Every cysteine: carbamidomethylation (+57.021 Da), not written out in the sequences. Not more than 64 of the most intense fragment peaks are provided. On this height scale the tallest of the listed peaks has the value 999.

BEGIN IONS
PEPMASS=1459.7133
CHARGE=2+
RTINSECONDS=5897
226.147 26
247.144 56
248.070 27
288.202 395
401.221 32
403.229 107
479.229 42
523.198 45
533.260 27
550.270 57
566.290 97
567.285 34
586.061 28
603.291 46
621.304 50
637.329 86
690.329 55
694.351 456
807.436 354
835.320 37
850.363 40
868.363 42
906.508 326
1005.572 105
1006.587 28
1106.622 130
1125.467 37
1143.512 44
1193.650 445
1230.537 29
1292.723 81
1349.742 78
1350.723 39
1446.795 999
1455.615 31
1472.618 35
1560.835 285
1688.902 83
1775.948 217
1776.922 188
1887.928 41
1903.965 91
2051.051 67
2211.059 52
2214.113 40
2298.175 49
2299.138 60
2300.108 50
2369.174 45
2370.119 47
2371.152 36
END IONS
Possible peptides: {"FVMTAASCFQSQNPGVSTVVLGAYDLR": "secure, 99%"}
Mods: only the fixed ones; Theoretical neutral mass: 2917.4102 Da; Share of listed intensity explained: 87%; Backbone bonds with an ion: 23 of 26
Peak labels: b2 247.144 | internal SC 248.070 | y2 288.202 | y3 403.229 | b4 479.229 | internal SCFQ 523.198 | b5 550.270 | y4 566.290 | b6-H2O 603.291 | b6 621.304 | y5 637.329 | b7-H2O 690.329 | y6 694.351 | y7 807.436 | b8-H2O 850.363 | b8 868.363 | y8 906.508 | y9 1005.572 | y10 1106.622 | b10-H2O 1125.467 | b10 1143.512 | y11 1193.650 | b11 1230.537 | y12 1292.723 | y13 1349.742 | y14 1446.795 | b13-NH3 1455.615 | b13 1472.618 | y15 1560.835 | y16 1688.902 | y17 1775.948 | y18 1903.965 | y19 2051.051 | y20 2211.059 | y22 2369.174

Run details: The sample was taken from Homo sapiens. Conditions of this sample: material: wound fluid; clinical group: fingertip amputation wound; treatment: silicone finger cap. Proteins were subjected to digestion with trypsin. MS/MS acquired on Q Exactive HF.